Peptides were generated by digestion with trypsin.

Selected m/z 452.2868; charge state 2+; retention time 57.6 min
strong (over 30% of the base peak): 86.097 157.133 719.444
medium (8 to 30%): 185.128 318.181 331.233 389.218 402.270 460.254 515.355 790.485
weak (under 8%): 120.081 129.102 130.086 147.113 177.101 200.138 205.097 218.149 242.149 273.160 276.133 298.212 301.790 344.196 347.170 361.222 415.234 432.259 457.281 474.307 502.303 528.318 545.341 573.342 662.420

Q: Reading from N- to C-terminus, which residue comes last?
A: K, lysine.

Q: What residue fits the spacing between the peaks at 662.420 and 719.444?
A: Taking the difference yields 57.024, in agreement with glycine (G), residue mass 57.021.

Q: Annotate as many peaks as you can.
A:
147.113,y1 +K
218.149,y2 +A
331.233,y3 +L
402.270,y4 +A
515.355,y5 +L
662.420,y6 +F
719.444,y7 +G
790.485,y8 +A
185.128,b2 +LA
242.149,b3 +G
389.218,b4 +F
502.303,b5 +L
573.342,b6 +A
129.102,y1-H2O
130.086,y1-NH3
200.138,y2-H2O
157.133,a2
361.222,a4
474.307,a5
545.341,a6
177.101,GF-CO internal
205.097,GF internal
276.133,AGF internal
298.212,LAL internal
318.181,GFL internal
86.097,imm. L/I
120.081,imm. F

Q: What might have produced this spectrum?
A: LAGFLALAK
How sure: almost certain